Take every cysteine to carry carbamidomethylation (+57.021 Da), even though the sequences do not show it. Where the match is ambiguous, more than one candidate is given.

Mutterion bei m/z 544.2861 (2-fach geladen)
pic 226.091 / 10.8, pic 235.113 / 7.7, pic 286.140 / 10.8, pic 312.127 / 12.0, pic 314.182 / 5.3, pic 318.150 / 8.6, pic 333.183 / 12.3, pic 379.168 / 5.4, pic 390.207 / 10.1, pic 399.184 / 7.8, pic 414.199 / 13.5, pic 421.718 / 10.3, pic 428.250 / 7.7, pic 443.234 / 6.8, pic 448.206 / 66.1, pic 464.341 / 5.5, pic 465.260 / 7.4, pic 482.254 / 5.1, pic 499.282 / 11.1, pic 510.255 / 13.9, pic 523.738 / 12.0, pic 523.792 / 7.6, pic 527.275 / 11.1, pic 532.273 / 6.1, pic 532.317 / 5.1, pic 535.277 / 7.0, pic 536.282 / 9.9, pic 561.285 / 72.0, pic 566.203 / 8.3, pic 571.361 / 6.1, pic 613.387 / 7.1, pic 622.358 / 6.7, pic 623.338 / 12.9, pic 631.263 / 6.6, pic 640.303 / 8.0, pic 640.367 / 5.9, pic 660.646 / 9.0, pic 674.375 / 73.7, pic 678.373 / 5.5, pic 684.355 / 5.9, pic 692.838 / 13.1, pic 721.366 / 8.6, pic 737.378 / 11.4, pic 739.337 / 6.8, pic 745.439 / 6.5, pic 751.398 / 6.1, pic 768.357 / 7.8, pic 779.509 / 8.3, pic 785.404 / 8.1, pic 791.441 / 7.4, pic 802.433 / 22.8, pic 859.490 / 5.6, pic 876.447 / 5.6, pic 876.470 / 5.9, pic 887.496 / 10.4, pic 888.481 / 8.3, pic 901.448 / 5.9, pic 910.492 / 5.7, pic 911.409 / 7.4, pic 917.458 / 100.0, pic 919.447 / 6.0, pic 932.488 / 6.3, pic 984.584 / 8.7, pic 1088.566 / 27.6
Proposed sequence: GLDQLLN[Deamidated]GEK
Confidence in the match: 0.99
Modifications: deamidation on N7
Elemental formula: C46H78N12O18
Calculated monoisotopic mass: 1086.5557 Da
Error: +1.8 ppm
Bond coverage: 6 of 9
Order taken from the database: G1-L2, G8-K10
Fragment assignments: y8 (917.458), y6 (674.375), y5 (561.285), y4 (448.206), y7 (802.433), b5-NH3 (510.255), b4 (414.199), b6-NH3 (623.338), y3 (333.183), b7-H2O (737.378), b5 (527.275), b3 (286.140), y7-NH3 (785.404), parent-H2O++ (535.277), b6-H2O (622.358), b6 (640.367)

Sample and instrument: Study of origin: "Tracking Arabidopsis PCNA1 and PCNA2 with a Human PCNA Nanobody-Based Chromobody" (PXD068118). This sample is of Arabidopsis thaliana origin. The study tests whether a human PCNA nanobody-based chromobody can track the two Arabidopsis PCNA isoforms, and whether AtPCNA1 and AtPCNA2 form a complex. Flower buds from plants expressing PCNA1-TagRFP and from wild-type Col-0 controls were cross-linked and immunoprecipitated with RFP-Trap beads, and the co-purified proteins were identified by mass spectrometry. Sample conditions: material: flower buds; genotype: pPCNA1-PCNA1-TagRFP expressing; treatment: pull-down with RFP-Trap; extract: formaldehyde cross-linked RFP-Trap immunoprecipitate. Enzyme: trypsin. Mass spectrometer: timsTOF Pro 2.